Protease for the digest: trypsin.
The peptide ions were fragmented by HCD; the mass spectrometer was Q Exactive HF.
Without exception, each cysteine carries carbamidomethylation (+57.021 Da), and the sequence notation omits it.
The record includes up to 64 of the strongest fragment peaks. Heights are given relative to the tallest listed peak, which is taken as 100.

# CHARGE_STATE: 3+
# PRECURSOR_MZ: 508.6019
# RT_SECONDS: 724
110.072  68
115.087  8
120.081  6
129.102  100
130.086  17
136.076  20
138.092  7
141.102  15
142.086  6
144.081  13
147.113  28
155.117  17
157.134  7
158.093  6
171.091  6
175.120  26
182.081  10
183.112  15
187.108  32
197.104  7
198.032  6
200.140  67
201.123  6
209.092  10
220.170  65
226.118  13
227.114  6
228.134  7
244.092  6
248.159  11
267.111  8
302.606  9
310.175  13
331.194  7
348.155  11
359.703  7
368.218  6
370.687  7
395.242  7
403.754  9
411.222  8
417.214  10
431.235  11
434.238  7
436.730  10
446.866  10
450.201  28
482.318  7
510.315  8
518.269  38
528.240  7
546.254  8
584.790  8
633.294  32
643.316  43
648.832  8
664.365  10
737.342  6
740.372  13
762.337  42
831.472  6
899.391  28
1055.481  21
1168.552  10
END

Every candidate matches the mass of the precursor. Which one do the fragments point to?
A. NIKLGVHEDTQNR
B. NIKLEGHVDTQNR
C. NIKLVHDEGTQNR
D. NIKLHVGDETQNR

A

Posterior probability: 0.99
Labelled peaks: 175.120 y1; 417.214 y3; 518.269 y4; 633.294 y5; 762.337 y6; 899.391 y7; 450.201 y7(2+); 1055.481 y9; 528.240 y9(2+); 1168.552 y10; 584.790 y10(2+); 648.832 y11(2+); 228.134 b2; 158.093 y1-17; 200.140 a2; 110.072 H immonium